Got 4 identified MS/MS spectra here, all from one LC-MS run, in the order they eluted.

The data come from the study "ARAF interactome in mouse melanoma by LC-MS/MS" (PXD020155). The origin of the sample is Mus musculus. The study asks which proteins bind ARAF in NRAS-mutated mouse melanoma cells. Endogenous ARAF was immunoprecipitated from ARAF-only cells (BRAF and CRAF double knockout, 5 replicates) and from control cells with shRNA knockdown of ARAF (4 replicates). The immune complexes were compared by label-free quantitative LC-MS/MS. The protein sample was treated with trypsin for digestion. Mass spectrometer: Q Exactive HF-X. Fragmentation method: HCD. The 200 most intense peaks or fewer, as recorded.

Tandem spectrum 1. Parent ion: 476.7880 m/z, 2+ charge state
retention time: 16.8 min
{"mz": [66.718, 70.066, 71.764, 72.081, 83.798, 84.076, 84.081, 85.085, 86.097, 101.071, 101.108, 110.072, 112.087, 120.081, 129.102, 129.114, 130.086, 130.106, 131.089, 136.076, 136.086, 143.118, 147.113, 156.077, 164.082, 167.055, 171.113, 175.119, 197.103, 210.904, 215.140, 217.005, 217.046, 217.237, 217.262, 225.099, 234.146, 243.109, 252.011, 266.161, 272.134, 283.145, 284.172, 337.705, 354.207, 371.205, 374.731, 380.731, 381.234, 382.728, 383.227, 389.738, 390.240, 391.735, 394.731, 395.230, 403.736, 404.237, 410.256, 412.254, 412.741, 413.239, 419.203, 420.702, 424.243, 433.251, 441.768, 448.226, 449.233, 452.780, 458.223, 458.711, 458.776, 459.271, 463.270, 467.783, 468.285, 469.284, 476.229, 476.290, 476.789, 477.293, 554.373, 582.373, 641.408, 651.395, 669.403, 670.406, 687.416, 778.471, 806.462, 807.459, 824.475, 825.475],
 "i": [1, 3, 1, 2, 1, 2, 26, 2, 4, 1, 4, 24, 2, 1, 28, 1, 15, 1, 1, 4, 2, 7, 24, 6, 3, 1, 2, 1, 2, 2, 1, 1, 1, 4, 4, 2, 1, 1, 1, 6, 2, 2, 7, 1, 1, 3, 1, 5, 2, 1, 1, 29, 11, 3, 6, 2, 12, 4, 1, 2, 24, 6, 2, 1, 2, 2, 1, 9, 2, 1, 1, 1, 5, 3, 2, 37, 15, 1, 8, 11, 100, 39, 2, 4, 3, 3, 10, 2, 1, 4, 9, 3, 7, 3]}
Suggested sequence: KRTPVSHK 0.85
Elemental formula: C41H73N15O11
Mass error: +0.1 ppm
Protein's organism: Mus musculus
Observed mass: 951.561 Da
Residues whose order the peaks leave open: R2-V5
Peak identities: P immonium 70.066, V immonium 72.081, K-NH3 immonium 84.081, K-NH3 immonium isotope 85.085, a1 101.108, H immonium 110.072, R-NH3 immonium 112.087, y1-H2O 129.102, R immonium 129.114, y1-NH3 130.086, y1-H2O isotope 130.106, y1-NH3 isotope 131.089, y1 147.113, int(SH-CO) 197.103, int(SH) 225.099, y2-H2O 266.161, y2 284.172, y3 371.205, b7-H2O 2+ 394.731, b7-H2O 2+ isotope 395.230, b7 2+ 403.736, b7 2+ isotope 404.237, y7 2+ 412.741, y7 2+ isotope 413.239, p-H2O 2+ 467.783, p-H2O 2+ isotope 468.285, p 2+ 476.789, p 2+ isotope 477.293, b5 582.373, a6 641.408, b6-H2O 651.395, b6 669.403, b6 isotope 670.406, a7 778.471, b7 806.462, b7 isotope 807.459, y7 824.475, y7 isotope 825.475

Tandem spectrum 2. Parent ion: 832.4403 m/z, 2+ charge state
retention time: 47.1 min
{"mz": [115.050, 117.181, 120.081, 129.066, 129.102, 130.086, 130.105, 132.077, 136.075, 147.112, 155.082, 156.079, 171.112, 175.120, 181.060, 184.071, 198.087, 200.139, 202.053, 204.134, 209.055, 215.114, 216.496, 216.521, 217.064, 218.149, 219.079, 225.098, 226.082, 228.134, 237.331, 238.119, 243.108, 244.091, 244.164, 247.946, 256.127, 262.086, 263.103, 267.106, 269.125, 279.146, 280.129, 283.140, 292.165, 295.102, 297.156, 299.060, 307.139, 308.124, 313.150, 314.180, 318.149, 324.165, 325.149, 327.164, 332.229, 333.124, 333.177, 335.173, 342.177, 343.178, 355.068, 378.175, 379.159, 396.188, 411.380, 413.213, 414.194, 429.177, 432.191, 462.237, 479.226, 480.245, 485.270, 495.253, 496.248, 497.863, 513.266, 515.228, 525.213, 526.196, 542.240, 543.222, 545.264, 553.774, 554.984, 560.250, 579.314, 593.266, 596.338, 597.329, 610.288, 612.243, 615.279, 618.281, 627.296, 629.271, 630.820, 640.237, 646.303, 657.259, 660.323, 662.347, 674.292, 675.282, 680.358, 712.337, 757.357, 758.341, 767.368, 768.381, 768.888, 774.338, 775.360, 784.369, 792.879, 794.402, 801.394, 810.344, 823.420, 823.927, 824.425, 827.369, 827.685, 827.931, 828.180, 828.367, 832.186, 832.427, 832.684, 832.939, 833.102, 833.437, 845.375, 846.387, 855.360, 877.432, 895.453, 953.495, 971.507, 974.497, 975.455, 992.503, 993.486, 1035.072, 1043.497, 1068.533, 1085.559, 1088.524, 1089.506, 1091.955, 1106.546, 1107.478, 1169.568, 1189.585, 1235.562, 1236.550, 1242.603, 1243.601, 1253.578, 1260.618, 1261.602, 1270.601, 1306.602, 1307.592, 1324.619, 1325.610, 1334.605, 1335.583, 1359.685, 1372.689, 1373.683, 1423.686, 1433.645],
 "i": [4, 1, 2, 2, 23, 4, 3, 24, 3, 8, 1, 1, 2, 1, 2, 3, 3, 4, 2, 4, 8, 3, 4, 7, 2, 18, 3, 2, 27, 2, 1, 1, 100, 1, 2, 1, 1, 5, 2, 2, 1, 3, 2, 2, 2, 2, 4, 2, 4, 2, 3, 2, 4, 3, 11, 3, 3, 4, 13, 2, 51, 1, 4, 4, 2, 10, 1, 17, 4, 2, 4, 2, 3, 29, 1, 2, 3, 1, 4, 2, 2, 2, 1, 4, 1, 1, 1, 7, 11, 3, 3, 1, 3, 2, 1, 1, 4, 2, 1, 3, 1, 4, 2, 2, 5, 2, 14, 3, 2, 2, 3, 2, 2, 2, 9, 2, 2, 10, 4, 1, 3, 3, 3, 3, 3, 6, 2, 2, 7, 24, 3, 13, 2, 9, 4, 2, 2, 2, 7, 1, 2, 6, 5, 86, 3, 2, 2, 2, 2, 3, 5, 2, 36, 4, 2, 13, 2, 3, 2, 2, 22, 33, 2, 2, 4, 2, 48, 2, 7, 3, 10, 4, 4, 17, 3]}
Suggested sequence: KYSSLNLFDTYKGK 0.90
Elemental formula: C77H118N18O23
Mass error: +2.6 ppm
Protein's organism: Mus musculus
Observed mass: 1662.866 Da
Residues whose order the peaks leave open: S3-L5, N6-D9, T10-Y11
Peak identities: F immonium 120.081, y1-H2O 129.102, y1-NH3 130.086, y1-H2O isotope 130.105, Y immonium 136.075, y1 147.112, y2 204.134, b2 292.165, y3 332.229, b5 579.314, y5 596.338, y13 2+ 768.381, y13 2+ isotope 768.888, p-NH3 2+ 823.927, p-NH3 2+ isotope 824.425, b9 1068.533, y9 1085.559

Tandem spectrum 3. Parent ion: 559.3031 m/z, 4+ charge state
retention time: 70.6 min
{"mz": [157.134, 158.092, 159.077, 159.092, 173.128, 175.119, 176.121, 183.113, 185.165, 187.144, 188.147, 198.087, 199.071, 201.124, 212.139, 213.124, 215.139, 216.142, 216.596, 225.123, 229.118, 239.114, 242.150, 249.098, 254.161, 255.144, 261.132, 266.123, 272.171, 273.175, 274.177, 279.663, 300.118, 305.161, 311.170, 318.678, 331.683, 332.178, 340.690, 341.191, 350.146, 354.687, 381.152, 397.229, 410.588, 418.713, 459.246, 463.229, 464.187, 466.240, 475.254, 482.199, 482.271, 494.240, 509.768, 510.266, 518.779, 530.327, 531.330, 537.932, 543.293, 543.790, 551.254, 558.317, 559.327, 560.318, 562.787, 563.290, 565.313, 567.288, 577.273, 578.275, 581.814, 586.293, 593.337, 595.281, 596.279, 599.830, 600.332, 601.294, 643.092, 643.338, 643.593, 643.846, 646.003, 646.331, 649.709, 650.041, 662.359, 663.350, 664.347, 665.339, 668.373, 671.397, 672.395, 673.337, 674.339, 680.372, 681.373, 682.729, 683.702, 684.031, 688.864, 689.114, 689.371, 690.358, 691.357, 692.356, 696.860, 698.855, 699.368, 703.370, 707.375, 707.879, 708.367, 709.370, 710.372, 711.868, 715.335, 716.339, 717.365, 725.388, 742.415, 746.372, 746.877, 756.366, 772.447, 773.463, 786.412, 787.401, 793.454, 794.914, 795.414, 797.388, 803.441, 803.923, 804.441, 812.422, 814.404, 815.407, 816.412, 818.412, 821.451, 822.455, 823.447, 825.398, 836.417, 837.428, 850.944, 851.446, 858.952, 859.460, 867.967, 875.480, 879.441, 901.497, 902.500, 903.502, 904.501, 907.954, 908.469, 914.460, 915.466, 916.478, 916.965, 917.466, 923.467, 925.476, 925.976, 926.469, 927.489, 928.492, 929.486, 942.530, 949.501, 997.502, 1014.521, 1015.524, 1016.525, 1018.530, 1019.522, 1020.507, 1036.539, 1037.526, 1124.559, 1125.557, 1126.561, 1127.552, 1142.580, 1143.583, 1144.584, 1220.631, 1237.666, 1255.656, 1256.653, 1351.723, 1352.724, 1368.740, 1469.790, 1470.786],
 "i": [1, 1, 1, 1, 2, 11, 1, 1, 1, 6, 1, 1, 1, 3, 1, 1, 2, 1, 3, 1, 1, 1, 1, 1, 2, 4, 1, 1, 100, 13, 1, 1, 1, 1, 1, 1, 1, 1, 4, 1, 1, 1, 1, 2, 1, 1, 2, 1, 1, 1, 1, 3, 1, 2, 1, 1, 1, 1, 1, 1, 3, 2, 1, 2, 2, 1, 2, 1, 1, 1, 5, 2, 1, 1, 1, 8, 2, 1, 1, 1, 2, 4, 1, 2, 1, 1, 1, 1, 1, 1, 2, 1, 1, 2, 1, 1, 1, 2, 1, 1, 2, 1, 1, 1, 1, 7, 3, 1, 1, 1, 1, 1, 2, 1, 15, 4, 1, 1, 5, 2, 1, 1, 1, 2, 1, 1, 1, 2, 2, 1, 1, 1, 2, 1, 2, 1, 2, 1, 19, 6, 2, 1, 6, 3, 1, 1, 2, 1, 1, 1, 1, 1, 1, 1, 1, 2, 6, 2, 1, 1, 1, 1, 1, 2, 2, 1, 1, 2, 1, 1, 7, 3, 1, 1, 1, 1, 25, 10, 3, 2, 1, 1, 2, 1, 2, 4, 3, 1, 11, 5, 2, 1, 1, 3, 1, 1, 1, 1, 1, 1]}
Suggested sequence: IDQHTLLQSIVNRTDLDPR 0.99
Elemental formula: C95H160N30O32
Mass error: +0.8 ppm
Protein's organism: Mus musculus
Observed mass: 2233.183 Da
Residues whose order the peaks leave open: I1-D2, Q3-H4, V11-D15, L16-D17
Peak identities: y1-NH3 158.092, y1 175.119, y1 isotope 176.121, int(TL-CO) 187.144, int(TL-CO) isotope 188.147, a2 201.124, int(TL) 215.139, int(TL) isotope 216.142, b2 229.118, int(HT) 239.114, int(LQ) 242.150, y2-H2O 254.161, y2-NH3 255.144, int(QH) 266.123, y2 272.171, y2 isotope 273.175, y2 2nd isotope 274.177, b6 2+ 354.687, int(DQH) 381.152, a4 466.240, b8 2+ 475.254, int(DQHT) 482.199, y4-H2O 482.271, b4 494.240, b9-H2O 2+ 509.768, b9-H2O 2+ isotope 510.266, b9 2+ 518.779, y9 2+ 543.293, y9 2+ isotope 543.790, a5 567.288, b5-H2O 577.273, b5-H2O isotope 578.275, b5 595.281, b5 isotope 596.279, y10 2+ 599.830, y10 2+ isotope 600.332, a6 680.372, a6 isotope 681.373, b6-H2O 690.358, b6-H2O isotope 691.357, b6-H2O 2nd isotope 692.356, y12-NH3 2+ 698.855, y12 2+ 707.375, y12 2+ isotope 707.879, b6 708.367, b6 isotope 709.370, b6 2nd isotope 710.372, a7 793.454, b7-H2O 803.441, b7-H2O isotope 804.441, b7 821.451, b7 isotope 822.455, b15-H2O 2+ 858.952, b15-H2O 2+ isotope 859.460, b15 2+ 867.967, b8 949.501, b9-H2O 1018.530, b9 1036.539

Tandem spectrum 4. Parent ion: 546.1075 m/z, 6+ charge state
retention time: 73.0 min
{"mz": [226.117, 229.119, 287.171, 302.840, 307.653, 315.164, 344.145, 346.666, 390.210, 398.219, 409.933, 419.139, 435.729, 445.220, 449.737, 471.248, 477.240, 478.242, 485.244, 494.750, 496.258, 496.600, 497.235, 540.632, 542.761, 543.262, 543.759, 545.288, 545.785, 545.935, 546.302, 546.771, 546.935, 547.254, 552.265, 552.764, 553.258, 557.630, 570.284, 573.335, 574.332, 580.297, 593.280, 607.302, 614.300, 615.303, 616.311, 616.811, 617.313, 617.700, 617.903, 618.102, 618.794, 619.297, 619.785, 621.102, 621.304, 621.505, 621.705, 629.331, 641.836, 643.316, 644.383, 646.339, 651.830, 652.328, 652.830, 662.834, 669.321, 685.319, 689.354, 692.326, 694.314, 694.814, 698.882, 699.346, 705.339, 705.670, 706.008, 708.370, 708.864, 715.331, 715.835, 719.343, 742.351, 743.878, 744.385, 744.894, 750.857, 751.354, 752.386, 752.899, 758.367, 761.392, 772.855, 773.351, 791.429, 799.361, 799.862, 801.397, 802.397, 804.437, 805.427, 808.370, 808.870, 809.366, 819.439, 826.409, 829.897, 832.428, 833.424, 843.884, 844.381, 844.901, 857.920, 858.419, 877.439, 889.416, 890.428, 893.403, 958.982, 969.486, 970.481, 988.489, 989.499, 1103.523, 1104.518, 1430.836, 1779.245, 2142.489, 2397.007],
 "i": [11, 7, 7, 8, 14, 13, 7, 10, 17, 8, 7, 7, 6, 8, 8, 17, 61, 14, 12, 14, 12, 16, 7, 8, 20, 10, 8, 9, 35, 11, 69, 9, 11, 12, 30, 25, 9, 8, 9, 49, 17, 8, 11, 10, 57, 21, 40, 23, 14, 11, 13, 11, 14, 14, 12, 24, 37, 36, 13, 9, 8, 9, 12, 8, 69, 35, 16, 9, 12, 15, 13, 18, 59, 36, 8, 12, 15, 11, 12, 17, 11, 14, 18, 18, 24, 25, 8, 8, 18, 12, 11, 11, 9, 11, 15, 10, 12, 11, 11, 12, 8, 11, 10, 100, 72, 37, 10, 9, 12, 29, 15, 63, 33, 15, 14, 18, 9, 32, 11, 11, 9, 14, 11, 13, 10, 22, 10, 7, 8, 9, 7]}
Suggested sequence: AVADYVRNIHDTSDLDAIAKDVFQHSQSR 0.90
Elemental formula: C140H219N43O48
Mass error: -0.1 ppm
Protein's organism: Mus musculus
Observed mass: 3270.601 Da
Residues whose order the peaks leave open: A1-T12, S13-L15, Q27-R29
Peak identities: y5 2+ 307.653, int(AKD) 315.164, int(DLD) 344.145, y3 390.210, int(DTSD) 419.139, y7 2+ 445.220, y4 477.240, y4 isotope 478.242, y8 2+ 494.750, y13 3+ 496.258, y9 2+ 552.265, y9 2+ isotope 552.764, y10-H2O 2+ 607.302, y5 614.300, y5 isotope 615.303, y10 2+ 616.311, y10 2+ isotope 616.811, y10 2+ 2nd isotope 617.313, y11-NH3 2+ 643.316, y11 2+ 651.830, y11 2+ isotope 652.328, y11 2+ 2nd isotope 652.830, b12-H2O 2+ 669.321, y12 2+ 708.370, y6 742.351, y13 2+ 743.878, y13 2+ isotope 744.385, b7-NH3 758.367, y14 2+ 801.397, y7 889.416, y7 isotope 890.428, y17 2+ 958.982, y8 988.489, y8 isotope 989.499, y9 1103.523, y9 isotope 1104.518